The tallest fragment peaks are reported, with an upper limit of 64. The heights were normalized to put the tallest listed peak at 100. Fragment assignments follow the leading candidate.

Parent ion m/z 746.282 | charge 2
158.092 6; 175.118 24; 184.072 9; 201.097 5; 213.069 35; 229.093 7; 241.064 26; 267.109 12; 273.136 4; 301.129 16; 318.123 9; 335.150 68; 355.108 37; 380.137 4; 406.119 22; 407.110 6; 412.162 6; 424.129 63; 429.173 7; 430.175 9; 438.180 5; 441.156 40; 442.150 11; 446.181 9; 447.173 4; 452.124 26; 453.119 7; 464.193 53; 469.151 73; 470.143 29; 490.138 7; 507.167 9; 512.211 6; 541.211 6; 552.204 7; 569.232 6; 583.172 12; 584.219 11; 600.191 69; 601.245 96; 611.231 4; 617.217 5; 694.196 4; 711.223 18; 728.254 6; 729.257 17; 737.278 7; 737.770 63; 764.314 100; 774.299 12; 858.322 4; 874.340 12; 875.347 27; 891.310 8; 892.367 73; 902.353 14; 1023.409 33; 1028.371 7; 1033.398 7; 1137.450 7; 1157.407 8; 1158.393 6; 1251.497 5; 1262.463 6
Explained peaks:
* 175.12 = y1 +R
* 335.15 = y2 +C[Carbamidomethyl]
* 464.19 = y3 +E
* 601.25 = y4 +H
* 764.31 = y5 +Y
* 892.37 = y6 +Q
* 1023.41 = y7 +M
* 512.21 = y7 2+
* 1137.45 = y8 +N
* 569.23 = y8 2+
* 1251.50 = y9 +N
* 241.06 = b2 +C[Pyro-carbamidomethyl]P
* 355.11 = b3 +N
* 469.15 = b4 +N
* 600.19 = b5 +M
* 728.25 = b6 +Q
* 891.31 = b7 +Y
* 1028.37 = b8 +H
* 1157.41 = b9 +E
* 158.09 = y1-NH3
* 318.12 = y2-NH3
* 446.18 = y3-H2O
* 584.22 = y4-NH3
* 875.35 = y6-NH3
* 438.18 = y6-NH3 2+
* 452.12 = b4-NH3
* 711.22 = b6-NH3
* 213.07 = a2
* 441.16 = a4
* 737.28 = prec-H2O 2+
* 737.77 = prec-NH3 2+
* 201.10 = int. NN-CO
* 229.09 = int. NN
* 267.11 = int. HE
* 273.14 = int. YH-CO
* 301.13 = int. YH
* 412.16 = int. YHE-H2O
* 430.18 = int. YHE
ID: C[Pyro-carbamidomethyl]PNNMQYHEC[Carbamidomethyl]R (prob. 0.75) or another sequence or form (prob. 0.25)
Observed mass: 1490.549 Da

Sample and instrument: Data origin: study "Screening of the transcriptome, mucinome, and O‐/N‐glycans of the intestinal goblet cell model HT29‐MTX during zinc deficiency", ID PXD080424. The sample material stems from Homo sapiens. Digestion protease: trypsin. Instrument = Orbitrap Eclipse; fragmentation = HCD.